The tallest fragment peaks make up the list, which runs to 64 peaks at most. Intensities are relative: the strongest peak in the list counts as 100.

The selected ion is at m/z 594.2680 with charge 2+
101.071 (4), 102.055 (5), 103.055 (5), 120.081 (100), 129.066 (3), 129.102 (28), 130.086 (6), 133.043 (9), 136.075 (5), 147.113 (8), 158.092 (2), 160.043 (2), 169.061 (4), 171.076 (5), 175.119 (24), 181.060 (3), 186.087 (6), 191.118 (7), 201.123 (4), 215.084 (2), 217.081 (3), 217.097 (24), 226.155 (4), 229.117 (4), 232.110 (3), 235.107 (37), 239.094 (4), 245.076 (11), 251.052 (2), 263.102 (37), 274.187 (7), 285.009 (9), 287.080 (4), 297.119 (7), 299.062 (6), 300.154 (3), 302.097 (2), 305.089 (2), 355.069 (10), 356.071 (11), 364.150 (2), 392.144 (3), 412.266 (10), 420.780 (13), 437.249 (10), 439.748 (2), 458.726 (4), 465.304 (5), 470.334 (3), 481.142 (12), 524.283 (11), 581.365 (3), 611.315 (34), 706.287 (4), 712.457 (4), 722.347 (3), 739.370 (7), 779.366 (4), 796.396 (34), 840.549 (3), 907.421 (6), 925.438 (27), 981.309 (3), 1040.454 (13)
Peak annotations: y1 +R at 175.119, y2 +V at 274.187, y3 +Y at 437.249, y4 +S at 524.283, y5 +S at 611.315, y6 +Q at 739.370, y7 +G at 796.396, y8 +E at 925.438, y9 +D at 1040.454, b2 +FD at 263.102, b3 +E at 392.144, y1-NH3 at 158.092, y6-NH3 at 722.347, y7-NH3 at 779.366, y8-H2O at 907.421, a2 at 235.107, a3 at 364.150, int GQ at 186.087, int DE-CO at 217.081, int DE at 245.076, int DEG at 302.097, imm(Q) at 101.071, imm(E) at 102.055, imm(F) at 120.081, imm(Y) at 136.075
Top hit: FDEGQSSYVR (0.99)
Modified residues: none; Stretches of unproven order: none

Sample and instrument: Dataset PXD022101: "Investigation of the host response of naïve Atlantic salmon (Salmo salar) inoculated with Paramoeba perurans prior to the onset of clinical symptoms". The origin of the sample is Salmo salar. Sample conditions: material: blood serum. The proteins had been digested by trypsin. Instrument: Q Exactive; fragmentation: HCD.